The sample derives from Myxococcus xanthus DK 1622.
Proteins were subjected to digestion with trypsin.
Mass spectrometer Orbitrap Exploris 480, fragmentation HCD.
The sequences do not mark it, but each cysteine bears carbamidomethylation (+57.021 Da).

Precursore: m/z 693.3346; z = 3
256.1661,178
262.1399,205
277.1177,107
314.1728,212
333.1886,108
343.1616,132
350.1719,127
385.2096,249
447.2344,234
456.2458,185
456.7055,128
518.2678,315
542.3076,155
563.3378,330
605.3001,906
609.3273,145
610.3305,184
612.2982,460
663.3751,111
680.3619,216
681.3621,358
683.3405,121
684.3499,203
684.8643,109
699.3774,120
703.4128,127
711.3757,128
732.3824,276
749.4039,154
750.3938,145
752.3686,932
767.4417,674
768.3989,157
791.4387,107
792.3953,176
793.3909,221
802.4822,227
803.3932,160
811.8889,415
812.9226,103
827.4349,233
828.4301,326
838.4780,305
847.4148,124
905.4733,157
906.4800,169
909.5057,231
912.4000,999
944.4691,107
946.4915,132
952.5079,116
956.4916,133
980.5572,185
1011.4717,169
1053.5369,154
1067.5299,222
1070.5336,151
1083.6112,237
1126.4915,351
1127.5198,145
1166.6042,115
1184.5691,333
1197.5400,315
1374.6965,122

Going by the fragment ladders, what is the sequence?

The precursor ion at m/z 693.3346 carries charge 3+, so its neutral mass is 2076.982 Da.

y series (read from the C-terminus; start 19.018, water plus a proton):
y(n) 333.1886: +314.1708 = a gap consistent with K + W
y(n) 447.2344: +114.0458 = N
y(n) 518.2678: +71.0334 = A
y(n) 605.3001: +87.0323 = S
y(n) 752.3686: +147.0685 = F
y(n) 912.4000: +160.0314 = C(+57.02)
y(n) 1011.4717: +99.0717 = V
y(n) 1126.4915: +115.0198 = D
y(n) 1197.5400: +71.0485 = A
Going from the last y ion to the whole peptide (MH+): 880.45 = an unassigned stretch

b ladder as read from the N-terminus, with a proton (1.007) as the base:
b(n) 256.1661: +255.1588 = a gap consistent with R + V
b(n) 385.2096: +129.0435 = E
b(n) 456.2458: +71.0362 = A
b(n) 610.3305: +154.0847 = a gap consistent with G + P
b(n) 681.3621: +71.0316 = A
b(n) 768.3989: +87.0368 = S
b(n) 952.5079: +184.1090 = a gap consistent with A + L/I
b(n) 1067.5299: +115.0220 = D
b(n) 1166.6042: +99.0743 = V

Between the cleavages of b 768.3989 and y 1197.5400, by the precursor mass: 113.06 = L/I

Sequence with mass gaps: <gap 255.1588>EA<gap 154.0847>ASLADVCFSAN<gap 314.1708>. Mass does not tell L from I, so L stands for either.

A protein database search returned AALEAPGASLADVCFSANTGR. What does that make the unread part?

- AAL: calculated 255.158, observed 255.1588
- PG: calculated 154.074, observed 154.0847
- TGR: calculated 314.170, observed 314.1708
Whole peptide: calculated 2076.990 Da, measured 2076.982.

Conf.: almost certain
Fragment assignments: 912.4000 = y8+; 752.3686 = y7+; 605.3001 = y6+; 811.8889 = y16++; 681.3621 = b8+; 1126.4915 = y10+; 518.2678 = y5+; 1197.5400 = y11+; 385.2096 = b4+; 447.2344 = y4+; 1067.5299 = b12+; 314.1728 = ALE internal; 456.2458 = b5+; 610.3305 = b7+; 256.1661 = b3+; 1011.4717 = y9+; 768.3989 = b9+; 456.7055 = y8++; 847.4148 = y17++; 952.5079 = b11+; 1166.6042 = b13+; 333.1886 = y3+